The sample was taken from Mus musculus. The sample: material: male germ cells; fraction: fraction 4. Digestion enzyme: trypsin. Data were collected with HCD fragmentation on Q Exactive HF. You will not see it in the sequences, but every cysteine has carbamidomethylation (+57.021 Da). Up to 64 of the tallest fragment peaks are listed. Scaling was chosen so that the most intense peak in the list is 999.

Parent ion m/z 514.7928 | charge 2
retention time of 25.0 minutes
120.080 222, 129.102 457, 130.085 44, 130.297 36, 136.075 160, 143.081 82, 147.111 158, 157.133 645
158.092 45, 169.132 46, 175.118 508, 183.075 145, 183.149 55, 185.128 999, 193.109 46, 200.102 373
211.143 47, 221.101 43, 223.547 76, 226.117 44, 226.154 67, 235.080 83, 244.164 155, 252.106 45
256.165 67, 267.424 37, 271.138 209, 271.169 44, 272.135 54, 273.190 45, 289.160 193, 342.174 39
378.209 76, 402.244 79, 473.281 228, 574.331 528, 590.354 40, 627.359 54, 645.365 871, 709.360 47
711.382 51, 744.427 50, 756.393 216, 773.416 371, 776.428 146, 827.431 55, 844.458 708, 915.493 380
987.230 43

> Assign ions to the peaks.
175.118 y1, 289.160 y2, 402.244 y3, 473.281 y4, 574.331 y5, 645.365 y6, 773.416 y7, 844.458 y8, 915.493 y9, 185.128 b2, 256.165 b3, 158.092 y1-NH3, 272.135 y2-NH3, 627.359 y6-H2O, 756.393 y7-NH3, 378.209 y7-H2O^2, 827.431 y8-NH3, 157.133 a2, 143.081 internal AA, 200.102 internal AQ, 271.138 internal AAQ, 342.174 internal AAQA

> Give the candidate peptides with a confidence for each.
IAAQATALNR
Probability correct: 99%

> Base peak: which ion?
m/z 185.128 = b2; the first 2 residues (IA), charge 1+.